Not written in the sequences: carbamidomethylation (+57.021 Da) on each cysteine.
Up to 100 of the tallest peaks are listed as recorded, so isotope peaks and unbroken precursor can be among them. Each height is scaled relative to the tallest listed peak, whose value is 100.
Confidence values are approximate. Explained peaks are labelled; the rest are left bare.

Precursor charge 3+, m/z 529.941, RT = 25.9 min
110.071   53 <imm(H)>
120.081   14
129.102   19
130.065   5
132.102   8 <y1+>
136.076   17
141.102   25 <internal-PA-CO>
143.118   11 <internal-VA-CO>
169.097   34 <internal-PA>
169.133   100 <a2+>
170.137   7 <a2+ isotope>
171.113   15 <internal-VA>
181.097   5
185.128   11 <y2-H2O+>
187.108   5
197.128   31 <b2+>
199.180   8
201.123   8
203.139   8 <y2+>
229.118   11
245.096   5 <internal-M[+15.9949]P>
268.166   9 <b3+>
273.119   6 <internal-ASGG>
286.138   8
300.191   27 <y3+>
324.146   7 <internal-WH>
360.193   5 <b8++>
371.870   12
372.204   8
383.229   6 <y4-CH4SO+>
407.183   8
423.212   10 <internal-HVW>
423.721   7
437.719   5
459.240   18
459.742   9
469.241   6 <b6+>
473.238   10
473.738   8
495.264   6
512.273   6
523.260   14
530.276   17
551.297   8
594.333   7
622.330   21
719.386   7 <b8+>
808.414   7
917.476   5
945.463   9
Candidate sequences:
1. PVASGGIHVWHM[+15.9949]PAL (0.90)
Calculated mass: 1586.8028 Da
Matched intensity: 58%
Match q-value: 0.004
Neutral mass: 1586.801 Da
Residues the ladder does not order: P1-V2, S4-G6, I7-H8, V9-M12

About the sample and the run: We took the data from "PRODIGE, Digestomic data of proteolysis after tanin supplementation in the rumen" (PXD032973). Organism(s): Medicago x varia. There was no protease digestion in this experiment.